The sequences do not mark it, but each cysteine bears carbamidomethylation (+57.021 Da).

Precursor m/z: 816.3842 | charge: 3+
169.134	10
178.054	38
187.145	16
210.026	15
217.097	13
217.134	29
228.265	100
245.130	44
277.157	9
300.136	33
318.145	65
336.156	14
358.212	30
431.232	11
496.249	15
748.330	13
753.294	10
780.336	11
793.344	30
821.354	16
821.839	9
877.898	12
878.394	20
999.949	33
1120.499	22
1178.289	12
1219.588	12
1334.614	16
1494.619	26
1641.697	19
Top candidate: FSTIPFLFCDVNNVCHYASR, strong, 90%
Explained intensity: 60%
Bonds covered: 9 of 19
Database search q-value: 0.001
Order not fixed by the main ion series: F1-T3, P5-F6, D10-V11, N12-V14, C15-H16, Y17-R20
Peaks accounted for: 217.10 b2-18, 217.13 int(PF-28), 245.13 int(PF), 318.15 b3-18, 336.16 b3, 358.21 int(IPF), 431.23 b4-18, 496.25 y4, 780.34 int(PFLFCD), 793.34 y6, 821.35 y13(2+), 877.90 y14(2+), 878.39 y14(2+) isotope, 999.95 y16(2+), 1120.50 y9, 1334.61 y11, 1494.62 y12, 1641.70 y13

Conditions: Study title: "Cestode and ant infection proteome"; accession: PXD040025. The sample originates from Temnothorax nylanderi. The digest was prepared with trypsin. These are HCD spectra acquired on Q Exactive HF.